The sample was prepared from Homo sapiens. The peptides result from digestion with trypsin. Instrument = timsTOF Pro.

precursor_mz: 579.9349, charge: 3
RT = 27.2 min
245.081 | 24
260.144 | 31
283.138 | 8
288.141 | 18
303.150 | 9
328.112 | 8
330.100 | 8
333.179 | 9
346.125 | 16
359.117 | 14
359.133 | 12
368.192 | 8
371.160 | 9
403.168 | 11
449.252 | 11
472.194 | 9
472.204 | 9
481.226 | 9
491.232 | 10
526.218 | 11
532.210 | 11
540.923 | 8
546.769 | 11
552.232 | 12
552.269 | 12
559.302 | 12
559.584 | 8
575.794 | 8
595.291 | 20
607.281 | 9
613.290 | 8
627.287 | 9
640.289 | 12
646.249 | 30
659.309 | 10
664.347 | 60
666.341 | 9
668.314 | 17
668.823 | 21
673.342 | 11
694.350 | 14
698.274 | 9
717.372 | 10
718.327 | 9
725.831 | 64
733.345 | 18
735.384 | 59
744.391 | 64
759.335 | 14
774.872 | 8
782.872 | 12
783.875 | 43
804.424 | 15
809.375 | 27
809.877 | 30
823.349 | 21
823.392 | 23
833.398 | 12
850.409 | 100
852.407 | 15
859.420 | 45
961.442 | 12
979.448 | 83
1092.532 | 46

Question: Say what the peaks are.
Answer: y3 = 449.252 | y5 = 664.347 | y6 = 735.384 | y6²⁺ = 368.192 | y7 = 850.409 | y8 = 979.448 | y9 = 1092.532 | y9²⁺ = 546.769 | y11²⁺ = 668.314 | y12²⁺ = 725.831 | b2 = 288.141 | b3 = 403.168 | b4 = 532.210 | b5 = 646.249 | b6 = 759.335 | y4-H2O = 559.302 | y6-H2O = 717.372 | y7-NH3 = 833.398 | y8-H2O = 961.442 | y8-H2O²⁺ = 481.226 | y11-H2O²⁺ = 659.309 | a2 = 260.144 | internal C[+71.0371]K = 303.150 | internal DEN = 359.117 | internal LDEN = 472.204

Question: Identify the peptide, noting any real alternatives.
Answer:
* C[+71.0371]LDENLEDASQC[+71.0371]KK	0.99

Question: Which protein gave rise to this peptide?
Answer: Cytochrome c oxidase assembly factor 6 homolog (COA6, Q5JTJ3), residues 68 to 81.

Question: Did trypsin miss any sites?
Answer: The number of missed sites is 1: after K13.

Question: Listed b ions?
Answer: b2, b3, b4, b5 and b6.